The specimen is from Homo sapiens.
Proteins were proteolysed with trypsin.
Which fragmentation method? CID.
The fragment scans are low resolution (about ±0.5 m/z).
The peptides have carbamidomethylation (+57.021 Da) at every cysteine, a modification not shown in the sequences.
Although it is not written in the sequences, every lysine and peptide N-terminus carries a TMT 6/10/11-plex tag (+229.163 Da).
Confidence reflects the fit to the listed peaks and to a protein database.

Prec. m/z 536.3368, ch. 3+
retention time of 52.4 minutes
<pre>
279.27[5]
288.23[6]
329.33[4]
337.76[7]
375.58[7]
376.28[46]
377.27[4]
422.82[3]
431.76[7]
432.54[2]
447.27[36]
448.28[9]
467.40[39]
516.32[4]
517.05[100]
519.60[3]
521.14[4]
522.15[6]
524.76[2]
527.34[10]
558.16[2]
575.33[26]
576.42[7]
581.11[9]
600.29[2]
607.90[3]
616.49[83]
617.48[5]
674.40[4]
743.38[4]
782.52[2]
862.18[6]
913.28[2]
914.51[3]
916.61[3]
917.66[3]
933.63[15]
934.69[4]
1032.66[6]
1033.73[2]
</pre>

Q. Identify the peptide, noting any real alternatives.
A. VLLGSYAVQAK
P(correct): 99%
Next best: none

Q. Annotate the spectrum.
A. 288.23 (y3++); 329.33 (b1); 337.76 (y4++); 376.28 (y1); 377.27 (y1 iso1); 422.82 (b6-H2O++); 431.76 (b6++); 447.27 (y2); 448.28 (y2 iso1); 467.40 (b7++); 517.05 (b8++); 575.33 (y3); 576.42 (y3 iso1); 581.11 (b9++); 616.49 (b10++); 674.40 (y4); 933.63 (b7); 934.69 (b7 iso1); 1032.66 (b8); 1033.73 (b8 iso1)

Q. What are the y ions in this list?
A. y1, y2, y3 and y4.

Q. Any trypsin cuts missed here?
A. None.

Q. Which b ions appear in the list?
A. b1, b6, b7, b8, b9 and b10.